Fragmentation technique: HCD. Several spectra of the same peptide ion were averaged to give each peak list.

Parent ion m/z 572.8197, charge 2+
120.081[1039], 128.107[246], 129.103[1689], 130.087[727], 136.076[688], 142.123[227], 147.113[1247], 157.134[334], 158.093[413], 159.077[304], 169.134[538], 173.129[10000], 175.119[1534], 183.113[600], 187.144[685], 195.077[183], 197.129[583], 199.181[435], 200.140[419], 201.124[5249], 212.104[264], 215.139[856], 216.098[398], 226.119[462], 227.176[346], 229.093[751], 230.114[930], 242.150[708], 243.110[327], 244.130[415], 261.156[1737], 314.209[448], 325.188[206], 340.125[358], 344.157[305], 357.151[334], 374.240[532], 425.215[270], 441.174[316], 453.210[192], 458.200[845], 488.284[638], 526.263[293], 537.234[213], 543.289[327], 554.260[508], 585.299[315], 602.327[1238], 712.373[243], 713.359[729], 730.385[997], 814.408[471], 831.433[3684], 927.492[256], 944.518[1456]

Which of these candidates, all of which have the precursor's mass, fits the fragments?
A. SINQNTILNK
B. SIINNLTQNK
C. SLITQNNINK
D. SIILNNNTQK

Choose C, SLITQNNINK. For the b and y ions, the match counts are 5 for A, 6 for B, 10 for C and 5 for D.

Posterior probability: 0.99
Ion assignments: 173.129 = a2, 201.124 = b2, 831.433 = y7, 261.156 = y2, 129.103 = y1-H2O, 944.518 = y8, 147.113 = y1, 602.327 = y5, 730.385 = y6, 230.114 = internal TQ, 215.139 = internal IT, 458.200 = internal TQNN, 229.093 = internal NN, 713.359 = y6-NH3, 130.087 = y1-NH3, 187.144 = internal IT-CO, 488.284 = y4, 183.113 = b2-H2O, 197.129 = internal IT-H2O, 374.240 = y3, 814.408 = y7-NH3, 314.209 = b3, 199.181 = internal LI-CO, 244.130 = y2-NH3, 227.176 = internal LI, 357.151 = internal QNN, 243.110 = internal QN, 585.299 = y5-NH3, 344.157 = internal TQN, 212.104 = internal TQ-H2O, 927.492 = y8-NH3